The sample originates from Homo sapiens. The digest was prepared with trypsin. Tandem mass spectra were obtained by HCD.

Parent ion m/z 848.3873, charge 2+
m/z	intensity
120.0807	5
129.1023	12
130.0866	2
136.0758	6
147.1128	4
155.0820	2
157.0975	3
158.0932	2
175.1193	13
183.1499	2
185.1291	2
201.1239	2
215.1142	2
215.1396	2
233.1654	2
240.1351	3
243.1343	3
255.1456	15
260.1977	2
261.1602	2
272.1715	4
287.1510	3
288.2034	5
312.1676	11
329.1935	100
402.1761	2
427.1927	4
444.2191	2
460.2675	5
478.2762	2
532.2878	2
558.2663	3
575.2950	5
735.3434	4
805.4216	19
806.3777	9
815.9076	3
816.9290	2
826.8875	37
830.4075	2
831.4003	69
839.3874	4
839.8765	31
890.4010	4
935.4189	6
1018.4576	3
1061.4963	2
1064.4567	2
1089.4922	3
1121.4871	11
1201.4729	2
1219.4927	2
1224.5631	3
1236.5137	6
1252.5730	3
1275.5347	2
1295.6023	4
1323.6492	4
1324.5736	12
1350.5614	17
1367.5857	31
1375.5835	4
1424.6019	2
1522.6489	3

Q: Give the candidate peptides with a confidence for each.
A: (carb)-IFRDGEEAGAYDGPR
Conf.: 0.99

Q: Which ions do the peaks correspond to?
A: 120.0807 is imm F, 129.1023 is a1, 136.0758 is imm Y, 155.0820 is internal GP, 157.0975 is b1, 158.0932 is y1-NH3, 175.1193 is y1, 255.1456 is y2-NH3, 272.1715 is y2, 312.1676 is y3-NH3, 329.1935 is y3, 427.1927 is y4-NH3, 444.2191 is y4, 460.2675 is b3, 558.2663 is b4-NH3, 575.2950 is b4, 735.3434 is y7, 806.3777 is y8, 839.3874 is p-H2O^2, 839.8765 is p-NH3^2, 890.4010 is b7, 935.4189 is y9, 1018.4576 is b9, 1061.4963 is a10, 1064.4567 is y10, 1089.4922 is b10, 1121.4871 is y11, 1219.4927 is y12-NH3, 1236.5137 is y12, 1350.5614 is b12-NH3, 1367.5857 is b12, 1375.5835 is y13-NH3, 1424.6019 is b13, 1522.6489 is y14-NH3

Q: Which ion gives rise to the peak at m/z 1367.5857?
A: Ion: b12. m/z: 1367.5857. Corresponds to the first 12 residues (IFRDGEEAGAYD), charge 1+.

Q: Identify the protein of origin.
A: Protein disulfide-isomerase A3 (PDIA3, P30101), residues 105 to 119.

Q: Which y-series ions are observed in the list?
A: y1, y2, y3, y4, y7, y8, y9, y10, y11 and y12.

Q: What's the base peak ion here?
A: m/z 329.1935 represents y3, namely the last 3 residues (GPR), charge 1+.